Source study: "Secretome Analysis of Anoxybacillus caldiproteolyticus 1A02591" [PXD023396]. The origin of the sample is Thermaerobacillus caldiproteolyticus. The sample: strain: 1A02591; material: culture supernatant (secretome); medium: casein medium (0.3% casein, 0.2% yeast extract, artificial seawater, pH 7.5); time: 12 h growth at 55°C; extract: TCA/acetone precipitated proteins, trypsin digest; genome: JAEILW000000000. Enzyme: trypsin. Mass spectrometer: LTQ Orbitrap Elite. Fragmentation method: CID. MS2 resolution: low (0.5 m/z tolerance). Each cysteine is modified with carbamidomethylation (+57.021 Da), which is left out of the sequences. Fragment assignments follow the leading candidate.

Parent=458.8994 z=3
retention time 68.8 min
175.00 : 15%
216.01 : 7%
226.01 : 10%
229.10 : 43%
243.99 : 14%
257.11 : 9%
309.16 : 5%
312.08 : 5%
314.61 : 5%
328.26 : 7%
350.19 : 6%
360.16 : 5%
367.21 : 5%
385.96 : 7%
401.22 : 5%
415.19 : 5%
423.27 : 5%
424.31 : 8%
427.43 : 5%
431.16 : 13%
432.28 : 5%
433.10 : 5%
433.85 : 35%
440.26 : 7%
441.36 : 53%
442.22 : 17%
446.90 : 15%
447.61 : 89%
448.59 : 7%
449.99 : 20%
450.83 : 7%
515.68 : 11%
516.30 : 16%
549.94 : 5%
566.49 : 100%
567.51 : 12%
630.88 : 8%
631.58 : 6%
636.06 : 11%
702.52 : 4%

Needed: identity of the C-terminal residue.
It is lysine (K).

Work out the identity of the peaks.
350.19 [y6++]; 385.96 [y7++ +A]; 515.68 [y9++ +FL]; 566.49 [y10++ +T]; 630.88 [y11++ +E]; 243.99 [b2 +NE]; 229.10 [y2-NH3]; 226.01 [b2-H2O]; 216.01 [a2]

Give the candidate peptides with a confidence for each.
1) NETFLAAMNHVK (confident, 99%)

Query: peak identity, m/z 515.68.
That's y9++ at m/z 515.68, in other words the last 9 residues (FLAAMNHVK), charge 2+.

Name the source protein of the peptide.
2,3-bisphosphoglycerate-independent phosphoglycerate mutase (gpmI, A0A7W0C0R1), residues 94 to 105.